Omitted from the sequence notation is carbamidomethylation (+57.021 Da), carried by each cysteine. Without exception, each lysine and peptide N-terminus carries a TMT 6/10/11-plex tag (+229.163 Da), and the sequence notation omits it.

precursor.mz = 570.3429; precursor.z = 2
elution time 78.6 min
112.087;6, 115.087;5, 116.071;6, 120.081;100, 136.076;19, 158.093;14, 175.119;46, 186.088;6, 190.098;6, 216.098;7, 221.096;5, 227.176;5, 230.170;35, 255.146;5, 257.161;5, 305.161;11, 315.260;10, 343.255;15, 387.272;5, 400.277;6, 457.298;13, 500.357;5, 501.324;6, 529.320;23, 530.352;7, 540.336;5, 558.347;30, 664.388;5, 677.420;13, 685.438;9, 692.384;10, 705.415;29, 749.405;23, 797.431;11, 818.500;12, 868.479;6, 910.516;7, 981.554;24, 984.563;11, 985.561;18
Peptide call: LNTFLFR
Est. probability: 0.99
Elemental formula: C52[13C]4H87N12[15N]O12 | Precursor mass error: +0.9 ppm | Matched intensity: 62% | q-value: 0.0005 | Order taken from the database: none
Matched peaks:
112.087;6 imm R-NH3, 115.087;5 unassigned, 116.071;6 unassigned, 120.081;100 imm F, 136.076;19 unassigned, 158.093;14 y1-NH3, 175.119;46 y1, 186.088;6 unassigned, 190.098;6 unassigned, 216.098;7 int NT, 221.096;5 unassigned, 227.176;5 unassigned, 230.170;35 whole tag, 255.146;5 unassigned, 257.161;5 unassigned, 305.161;11 y2-NH3, 315.260;10 a1, 343.255;15 b1, 387.272;5 unassigned, 400.277;6 unassigned, 457.298;13 b2, 500.357;5 unassigned, 501.324;6 unassigned, 529.320;23 unassigned, 530.352;7 a3, 540.336;5 b3-H2O, 558.347;30 b3, 664.388;5 unassigned, 677.420;13 a4, 685.438;9 unassigned, 692.384;10 unassigned, 705.415;29 b4, 749.405;23 unassigned, 797.431;11 y6, 818.500;12 b5, 868.479;6 unassigned, 910.516;7 unassigned, 981.554;24 unassigned, 984.563;11 unassigned, 985.561;18 unassigned

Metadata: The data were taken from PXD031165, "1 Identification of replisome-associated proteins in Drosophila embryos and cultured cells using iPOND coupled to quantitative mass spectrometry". Organism(s): Drosophila melanogaster. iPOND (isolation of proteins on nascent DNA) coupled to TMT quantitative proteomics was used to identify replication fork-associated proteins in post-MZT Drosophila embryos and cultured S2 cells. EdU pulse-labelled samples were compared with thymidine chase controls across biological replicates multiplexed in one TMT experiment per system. Recorded for this sample: extract: iPOND streptavidin pull-down of EdU-labelled nascent chromatin; multiplexed conditions: EdU pulse and thymidine chase replicates. Digestion: trypsin. Fragmented by HCD.